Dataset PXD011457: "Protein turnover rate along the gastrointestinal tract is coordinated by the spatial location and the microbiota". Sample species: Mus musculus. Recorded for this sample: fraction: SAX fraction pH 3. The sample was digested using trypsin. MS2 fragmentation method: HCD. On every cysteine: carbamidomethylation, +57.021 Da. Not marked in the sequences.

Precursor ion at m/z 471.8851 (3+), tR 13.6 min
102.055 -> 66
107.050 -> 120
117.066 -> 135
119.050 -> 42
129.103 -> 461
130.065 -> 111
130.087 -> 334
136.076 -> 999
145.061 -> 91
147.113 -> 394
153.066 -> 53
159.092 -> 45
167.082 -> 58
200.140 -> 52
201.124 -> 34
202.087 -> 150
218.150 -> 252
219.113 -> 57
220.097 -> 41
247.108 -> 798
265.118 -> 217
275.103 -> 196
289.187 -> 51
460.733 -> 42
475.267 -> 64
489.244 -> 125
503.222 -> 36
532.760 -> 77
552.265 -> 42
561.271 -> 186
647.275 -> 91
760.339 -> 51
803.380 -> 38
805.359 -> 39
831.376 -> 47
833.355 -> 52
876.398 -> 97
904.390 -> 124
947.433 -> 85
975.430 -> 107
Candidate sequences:
  EYGSGSSRDWAAK (very high)
Calculated mass: 1412.6321 Da
Matched intensity: 64%
Protein: Cytoplasmic aconitate hydratase (Aco1, P28271)
Residues: 773-785
Neutral mass: 1412.633 Da
Order not fixed by the main ion series: E1-Y2, S6-D9
Ion assignments: y1 (147.113) | y2 (218.150) | y3 (289.187) | y4 (475.267) | y8++ (460.733) | y9++ (489.244) | y10++ (532.760) | y11++ (561.271) | y1-H2O (129.103) | y1-NH3 (130.087) | y2-H2O (200.140) | y2-NH3 (201.124) | y11-H2O++ (552.265) | b2-H2O (275.103) | a1 (102.055) | a2 (265.118) | GS-CO internal (117.066) | GS internal (145.061) | immonium Y (136.076) | immonium W (159.092)